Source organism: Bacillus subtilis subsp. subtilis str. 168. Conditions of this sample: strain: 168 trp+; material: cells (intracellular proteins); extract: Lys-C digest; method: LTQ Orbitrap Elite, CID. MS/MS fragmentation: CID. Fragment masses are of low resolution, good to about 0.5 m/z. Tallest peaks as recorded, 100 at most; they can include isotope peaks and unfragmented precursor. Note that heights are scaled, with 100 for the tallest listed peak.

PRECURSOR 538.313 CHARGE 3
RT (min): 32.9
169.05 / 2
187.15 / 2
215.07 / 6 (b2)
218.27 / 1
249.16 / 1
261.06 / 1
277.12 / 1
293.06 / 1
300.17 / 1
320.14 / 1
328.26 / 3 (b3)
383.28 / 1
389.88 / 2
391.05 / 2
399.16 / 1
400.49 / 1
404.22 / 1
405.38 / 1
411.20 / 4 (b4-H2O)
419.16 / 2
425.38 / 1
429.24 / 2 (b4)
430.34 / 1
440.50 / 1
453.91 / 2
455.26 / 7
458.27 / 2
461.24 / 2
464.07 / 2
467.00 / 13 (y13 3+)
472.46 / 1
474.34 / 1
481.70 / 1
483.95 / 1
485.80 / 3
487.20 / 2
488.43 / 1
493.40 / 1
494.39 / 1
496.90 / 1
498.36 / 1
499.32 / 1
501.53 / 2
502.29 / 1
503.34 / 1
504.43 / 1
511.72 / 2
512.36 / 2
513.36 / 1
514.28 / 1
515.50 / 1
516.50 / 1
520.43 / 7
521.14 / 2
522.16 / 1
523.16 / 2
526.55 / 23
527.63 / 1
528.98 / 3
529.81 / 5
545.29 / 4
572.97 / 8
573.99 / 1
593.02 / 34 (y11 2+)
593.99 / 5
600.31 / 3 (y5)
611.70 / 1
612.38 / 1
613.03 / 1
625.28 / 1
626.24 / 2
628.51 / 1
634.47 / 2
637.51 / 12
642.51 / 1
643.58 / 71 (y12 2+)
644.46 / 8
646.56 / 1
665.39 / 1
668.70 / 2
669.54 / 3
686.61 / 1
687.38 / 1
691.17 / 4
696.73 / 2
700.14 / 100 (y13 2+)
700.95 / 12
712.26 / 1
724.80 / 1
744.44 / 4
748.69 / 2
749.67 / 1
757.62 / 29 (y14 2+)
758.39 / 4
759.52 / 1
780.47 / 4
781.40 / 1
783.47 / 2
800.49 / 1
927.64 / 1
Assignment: VDITTPSVTVIPRSK (99%)
Modifications: none
Molecular formula: C71H125N19O23
Monoisotopic mass: 1611.9196 Da
Intensity explained: 57%
Cleavages seen: 5 of 14
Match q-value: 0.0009
Taxon: Bacillus subtilis
Measured neutral mass: 1611.917 Da